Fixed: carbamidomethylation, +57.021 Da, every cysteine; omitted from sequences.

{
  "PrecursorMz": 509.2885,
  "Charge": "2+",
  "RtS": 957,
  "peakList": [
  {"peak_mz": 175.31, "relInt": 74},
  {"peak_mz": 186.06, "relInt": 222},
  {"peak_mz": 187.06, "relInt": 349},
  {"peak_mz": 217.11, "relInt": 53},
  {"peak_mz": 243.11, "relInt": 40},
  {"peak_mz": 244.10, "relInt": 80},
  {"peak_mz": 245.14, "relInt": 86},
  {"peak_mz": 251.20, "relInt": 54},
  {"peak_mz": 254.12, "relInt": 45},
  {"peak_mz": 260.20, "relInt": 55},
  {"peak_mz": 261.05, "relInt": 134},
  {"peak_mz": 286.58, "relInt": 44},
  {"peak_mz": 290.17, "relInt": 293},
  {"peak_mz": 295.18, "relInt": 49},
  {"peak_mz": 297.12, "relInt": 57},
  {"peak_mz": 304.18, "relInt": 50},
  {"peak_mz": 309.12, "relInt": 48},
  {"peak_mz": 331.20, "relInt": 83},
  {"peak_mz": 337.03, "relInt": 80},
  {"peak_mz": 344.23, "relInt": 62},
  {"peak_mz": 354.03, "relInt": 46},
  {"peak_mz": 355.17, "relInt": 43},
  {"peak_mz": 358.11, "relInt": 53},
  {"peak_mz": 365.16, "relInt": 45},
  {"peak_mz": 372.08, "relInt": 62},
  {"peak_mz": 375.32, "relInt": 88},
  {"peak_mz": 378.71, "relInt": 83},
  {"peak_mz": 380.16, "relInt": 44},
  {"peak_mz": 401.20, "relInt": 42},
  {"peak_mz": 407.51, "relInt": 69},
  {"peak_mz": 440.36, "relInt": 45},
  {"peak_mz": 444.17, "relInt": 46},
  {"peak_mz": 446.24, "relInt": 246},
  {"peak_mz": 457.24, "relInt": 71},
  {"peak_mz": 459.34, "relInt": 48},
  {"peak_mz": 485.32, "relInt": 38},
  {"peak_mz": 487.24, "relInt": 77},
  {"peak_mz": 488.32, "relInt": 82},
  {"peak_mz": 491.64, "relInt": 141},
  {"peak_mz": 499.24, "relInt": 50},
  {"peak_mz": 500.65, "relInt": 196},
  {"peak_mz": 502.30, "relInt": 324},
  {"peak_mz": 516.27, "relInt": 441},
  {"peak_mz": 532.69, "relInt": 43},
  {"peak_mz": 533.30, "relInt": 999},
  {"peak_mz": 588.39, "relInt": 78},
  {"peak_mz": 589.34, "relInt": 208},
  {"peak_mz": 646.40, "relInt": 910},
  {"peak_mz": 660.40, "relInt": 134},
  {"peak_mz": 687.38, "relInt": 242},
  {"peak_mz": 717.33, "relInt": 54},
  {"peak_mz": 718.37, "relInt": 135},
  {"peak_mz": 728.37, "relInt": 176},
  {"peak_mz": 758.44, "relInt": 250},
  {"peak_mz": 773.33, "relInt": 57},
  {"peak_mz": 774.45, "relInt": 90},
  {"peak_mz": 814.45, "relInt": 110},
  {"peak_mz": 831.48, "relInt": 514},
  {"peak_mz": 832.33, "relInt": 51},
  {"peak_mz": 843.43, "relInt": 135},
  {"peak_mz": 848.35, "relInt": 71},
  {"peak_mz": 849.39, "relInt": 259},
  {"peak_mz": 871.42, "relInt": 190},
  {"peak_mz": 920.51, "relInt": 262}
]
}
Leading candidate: RSSQLDALK
Probability: 75%
Could also be: RSQSLDALK (25%)
These differ by one swap of neighbours.
Ion assignments for the leading candidate: y2-NH3 243.11, b2 244.10, y2 260.20, b3 or y3 331.20, y7-H2O 2+ 378.71, y4 446.24, b4 459.34, y6 or b6 687.38, b7 758.44, y7 774.45, y8-H2O or a8 843.43, b8 871.42

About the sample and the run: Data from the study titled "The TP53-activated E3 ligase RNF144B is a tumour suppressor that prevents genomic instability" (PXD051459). Taxonomy: Mus musculus. The study asks which proteins the TP53 target E3 ubiquitin ligase RNF144B controls during suppression of transformation. Oncogene-expressing (E1A and HRas G12V) mouse embryonic fibroblasts carrying a control shRNA against Renilla luciferase or an shRNA against Rnf144b were compared by label-free steady-state proteomics in three biological replicates each. Experimental condition: material: oncogene-expressing (E1A, HRas G12V) mouse embryonic fibroblasts; genotype: control shRNA (Renilla); medium: DMEM with 10% FBS. Peptides were generated by digestion with trypsin. Which instrument and fragmentation? Orbitrap Eclipse and HCD. Fragment tolerance: 0.5 m/z.